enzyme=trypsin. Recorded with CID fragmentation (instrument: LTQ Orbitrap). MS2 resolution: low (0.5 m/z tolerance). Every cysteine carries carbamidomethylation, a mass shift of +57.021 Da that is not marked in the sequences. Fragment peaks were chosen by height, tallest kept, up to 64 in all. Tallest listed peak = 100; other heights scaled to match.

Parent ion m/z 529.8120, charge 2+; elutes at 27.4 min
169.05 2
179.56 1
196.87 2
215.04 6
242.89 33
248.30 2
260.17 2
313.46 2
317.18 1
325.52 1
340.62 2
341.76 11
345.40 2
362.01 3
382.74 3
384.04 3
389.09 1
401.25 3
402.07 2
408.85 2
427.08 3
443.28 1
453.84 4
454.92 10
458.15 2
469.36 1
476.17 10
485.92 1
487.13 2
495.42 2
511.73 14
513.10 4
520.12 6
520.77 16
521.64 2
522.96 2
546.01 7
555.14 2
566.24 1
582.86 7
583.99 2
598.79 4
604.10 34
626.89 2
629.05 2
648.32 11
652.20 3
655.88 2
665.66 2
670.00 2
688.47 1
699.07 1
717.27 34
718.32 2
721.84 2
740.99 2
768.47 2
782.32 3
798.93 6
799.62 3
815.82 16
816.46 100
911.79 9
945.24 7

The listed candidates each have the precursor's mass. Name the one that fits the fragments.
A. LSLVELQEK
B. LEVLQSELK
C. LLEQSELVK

Pick B, LEVLQSELK. Counting the matched b and y ions gives 2 for A, 14 for B and 1 for C.

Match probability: 0.99
Marked peaks:
ion	m/z
y2	260.17
y4	476.17
y5	604.10
y6	717.27
y7	816.46
y8	945.24
b2	242.89
b3	341.76
b4	454.92
y4-H2O	458.15
b6-H2O	652.20
a2	215.04
a4	427.08
parent-H2O++	520.77
y6 iso1	718.32